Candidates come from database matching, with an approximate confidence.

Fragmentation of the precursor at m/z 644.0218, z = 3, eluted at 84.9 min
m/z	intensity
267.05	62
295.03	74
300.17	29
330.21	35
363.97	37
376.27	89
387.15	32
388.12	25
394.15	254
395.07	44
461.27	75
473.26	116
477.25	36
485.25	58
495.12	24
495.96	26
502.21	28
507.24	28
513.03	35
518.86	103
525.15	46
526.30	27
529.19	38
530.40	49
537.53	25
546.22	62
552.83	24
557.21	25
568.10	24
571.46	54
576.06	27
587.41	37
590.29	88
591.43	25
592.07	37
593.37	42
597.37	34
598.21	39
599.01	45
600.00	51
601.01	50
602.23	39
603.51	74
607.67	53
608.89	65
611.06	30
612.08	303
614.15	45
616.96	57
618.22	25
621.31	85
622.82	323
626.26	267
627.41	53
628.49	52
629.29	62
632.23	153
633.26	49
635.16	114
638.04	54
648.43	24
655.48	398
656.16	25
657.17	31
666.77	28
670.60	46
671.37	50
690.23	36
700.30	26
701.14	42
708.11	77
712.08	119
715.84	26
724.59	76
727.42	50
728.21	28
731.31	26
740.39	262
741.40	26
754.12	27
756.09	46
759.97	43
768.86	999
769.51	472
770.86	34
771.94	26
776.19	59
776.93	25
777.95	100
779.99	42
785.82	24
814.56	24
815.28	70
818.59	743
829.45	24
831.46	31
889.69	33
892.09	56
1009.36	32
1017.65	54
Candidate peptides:
1. M(+15.99)FVGGLSWDTSK(+229.16)K(+229.16) 99%
Mods: oxidation on M1, a TMT 6/10/11-plex tag on K12 and a TMT 6/10/11-plex tag on K13
Calculated mass: 1929.0436 Da
Backbone bonds with an ion: 9 of 12
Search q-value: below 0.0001
Protein: Heterogeneous nuclear ribonucleoprotein A/B (HNRNPAB, Q99729)
Species: Homo sapiens
Labelled peaks: 267.05 [a2], 295.03 [b2], 376.27 [y1], 394.15 [b3], 395.07 [b3 M+1], 518.86 [y5++], 590.29 [b11-H2O++], 612.08 [y6++], 621.31 [b6], 655.48 [y7++], 712.08 [y8++], 740.39 [y9++], 768.86 [y10++ or b12-H2O++], 777.95 [b12++], 818.59 [y11++], 1009.36 [b9]

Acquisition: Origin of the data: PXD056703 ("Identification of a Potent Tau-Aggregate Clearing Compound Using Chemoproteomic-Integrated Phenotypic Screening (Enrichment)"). Sample from Homo sapiens. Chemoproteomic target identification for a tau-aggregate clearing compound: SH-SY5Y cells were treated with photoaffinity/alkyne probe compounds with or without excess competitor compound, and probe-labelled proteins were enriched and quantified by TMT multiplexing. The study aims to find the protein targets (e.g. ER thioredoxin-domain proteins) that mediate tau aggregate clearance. Proteins were digested with trypsin. Precursors were fragmented using CID; instrument: Orbitrap Fusion Lumos. The fragment scans are low resolution (about ±0.5 m/z).